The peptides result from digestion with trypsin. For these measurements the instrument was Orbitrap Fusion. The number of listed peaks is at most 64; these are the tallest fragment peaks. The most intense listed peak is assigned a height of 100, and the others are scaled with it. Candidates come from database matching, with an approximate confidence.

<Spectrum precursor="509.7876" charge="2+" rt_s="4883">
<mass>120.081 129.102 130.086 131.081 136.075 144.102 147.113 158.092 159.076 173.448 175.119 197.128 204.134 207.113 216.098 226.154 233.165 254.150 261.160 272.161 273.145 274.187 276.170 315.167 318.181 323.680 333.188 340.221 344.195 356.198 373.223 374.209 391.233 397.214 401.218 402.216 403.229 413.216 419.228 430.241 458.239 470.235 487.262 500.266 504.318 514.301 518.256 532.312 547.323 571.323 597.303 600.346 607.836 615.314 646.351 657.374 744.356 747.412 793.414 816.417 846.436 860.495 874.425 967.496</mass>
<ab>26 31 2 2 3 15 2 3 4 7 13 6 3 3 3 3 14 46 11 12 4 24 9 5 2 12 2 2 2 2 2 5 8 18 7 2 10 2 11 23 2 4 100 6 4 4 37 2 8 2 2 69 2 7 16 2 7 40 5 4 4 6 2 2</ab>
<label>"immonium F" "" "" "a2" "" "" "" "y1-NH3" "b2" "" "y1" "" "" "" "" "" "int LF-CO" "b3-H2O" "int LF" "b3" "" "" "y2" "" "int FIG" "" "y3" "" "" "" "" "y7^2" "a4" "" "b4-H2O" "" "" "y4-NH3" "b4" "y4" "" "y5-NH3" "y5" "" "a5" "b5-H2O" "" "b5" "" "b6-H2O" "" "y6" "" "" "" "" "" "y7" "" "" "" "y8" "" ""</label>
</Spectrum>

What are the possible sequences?
GTLFIGPGTR - 99%

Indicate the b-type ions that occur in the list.
b2, b3, b4 and b5.

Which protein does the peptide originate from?
Large ribosomal subunit assembly factor BipA (typA, A0A3E2VGP6, Enterocloster citroniae), residues 513 to 522; the same sequence is also encoded elsewhere (other genes: 1).

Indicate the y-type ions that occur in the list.
y1, y2, y3, y4, y5, y6, y7 and y8.

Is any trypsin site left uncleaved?
No.